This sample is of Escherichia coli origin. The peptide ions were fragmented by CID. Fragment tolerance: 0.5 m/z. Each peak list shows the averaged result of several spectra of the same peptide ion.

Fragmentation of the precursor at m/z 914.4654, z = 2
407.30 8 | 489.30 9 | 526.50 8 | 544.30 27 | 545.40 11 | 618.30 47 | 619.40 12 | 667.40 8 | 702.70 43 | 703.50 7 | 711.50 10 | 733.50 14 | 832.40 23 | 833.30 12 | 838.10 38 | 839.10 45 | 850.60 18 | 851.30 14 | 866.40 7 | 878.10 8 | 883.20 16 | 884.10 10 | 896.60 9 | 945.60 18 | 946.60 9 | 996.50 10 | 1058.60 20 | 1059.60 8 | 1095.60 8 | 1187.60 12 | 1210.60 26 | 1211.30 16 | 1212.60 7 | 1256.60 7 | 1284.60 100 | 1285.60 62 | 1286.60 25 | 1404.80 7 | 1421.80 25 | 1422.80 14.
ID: KYDHPELIVDESNLR
P(correct): 0.99
Next best: n/a
Modified residues: none | Intensity explained: 66% | Source protein: Protease 3 (ptrA, P05458) | Species: Escherichia coli | Residues whose order the peaks leave open: Y2-D3, S12-R15
Ion assignments:
* 407.30 = b3+
* 489.30 = y4+
* 544.30 = b4+
* 545.40 = b4+ iso1
* 618.30 = y5+
* 619.40 = y5+ iso1
* 711.50 = y12++
* 733.50 = y6+
* 832.40 = y7+
* 833.30 = y7+ iso1
* 850.60 = y14++
* 866.40 = b7-NH3+
* 945.60 = y8+
* 946.60 = y8+ iso1
* 996.50 = b8+
* 1058.60 = y9+
* 1059.60 = y9+ iso1
* 1095.60 = b9+
* 1187.60 = y10+
* 1210.60 = b10+
* 1284.60 = y11+
* 1285.60 = y11+ iso1
* 1404.80 = y12-NH3+
* 1421.80 = y12+
* 1422.80 = y12+ iso1